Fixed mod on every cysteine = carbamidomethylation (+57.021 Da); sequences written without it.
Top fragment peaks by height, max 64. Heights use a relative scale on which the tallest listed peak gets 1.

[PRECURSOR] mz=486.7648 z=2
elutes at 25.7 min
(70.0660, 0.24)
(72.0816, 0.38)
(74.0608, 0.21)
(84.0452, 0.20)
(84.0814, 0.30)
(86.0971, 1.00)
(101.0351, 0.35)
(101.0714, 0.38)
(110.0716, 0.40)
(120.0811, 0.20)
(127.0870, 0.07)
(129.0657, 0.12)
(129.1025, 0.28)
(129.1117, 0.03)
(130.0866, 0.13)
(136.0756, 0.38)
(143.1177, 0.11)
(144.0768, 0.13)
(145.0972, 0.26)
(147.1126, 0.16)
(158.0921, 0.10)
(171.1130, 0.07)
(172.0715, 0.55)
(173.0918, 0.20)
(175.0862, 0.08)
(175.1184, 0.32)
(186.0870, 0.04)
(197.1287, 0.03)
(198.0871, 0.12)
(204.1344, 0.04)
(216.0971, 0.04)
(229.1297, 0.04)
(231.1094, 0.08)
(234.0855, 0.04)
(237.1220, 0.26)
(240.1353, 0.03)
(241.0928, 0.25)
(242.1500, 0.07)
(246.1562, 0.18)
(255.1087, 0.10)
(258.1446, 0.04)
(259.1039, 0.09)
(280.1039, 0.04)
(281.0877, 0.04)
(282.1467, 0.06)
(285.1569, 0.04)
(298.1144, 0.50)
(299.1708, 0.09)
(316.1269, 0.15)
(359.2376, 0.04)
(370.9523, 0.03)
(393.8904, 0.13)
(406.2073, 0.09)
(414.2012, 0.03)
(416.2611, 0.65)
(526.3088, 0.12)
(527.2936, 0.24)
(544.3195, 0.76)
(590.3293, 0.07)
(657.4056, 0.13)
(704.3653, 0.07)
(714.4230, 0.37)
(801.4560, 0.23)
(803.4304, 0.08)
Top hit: [Carbamyl]-GASGIQGLAR [almost certain, 99%]
Formula: C39H69N15O14 | Calculated mass: 971.5148 Da | Intensity explained: 61% | Cleavages seen: 9 of 9 | From protein: Calcyphosin (CAPS, Q13938) | Position in protein: 105-114 | Taxon: Homo sapiens | Neutral mass: 971.515 Da | Order not fixed by the main ion series: none
Explained peaks:
ion	m/z
Q-NH3 immonium	84.0452
L/I immonium	86.0971
b1	101.0351
Q immonium	101.0714
R immonium	129.1117
internal-GI-CO	143.1177
a2	144.0768
y1-NH3	158.0921
internal-GI	171.1130
b2	172.0715
y1	175.1184
internal-QG	186.0870
internal-ASG-H2O	198.0871
internal-ASG	216.0971
y2-NH3	229.1297
a3	231.1094
internal-SGI-H2O	240.1353
b3-H2O	241.0928
internal-IQ	242.1500
y2	246.1562
internal-SGI	258.1446
b3	259.1039
b4-H2O	298.1144
internal-GIQ	299.1708
b4	316.1269
y3	359.2376
y4	416.2611
y5-NH3	527.2936
y5	544.3195
y6	657.4056
y7	714.4230
y8	801.4560

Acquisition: The sample was taken from Homo sapiens. Sample details: material: lung tissue; clinical group: adjacent non-tumor lung; method: label-free LC-MS/MS, Q Exactive, basic reversed-phase fractionation; fraction: bRPLC fraction 08. Protease for the digest: trypsin. MS/MS fragmentation: HCD.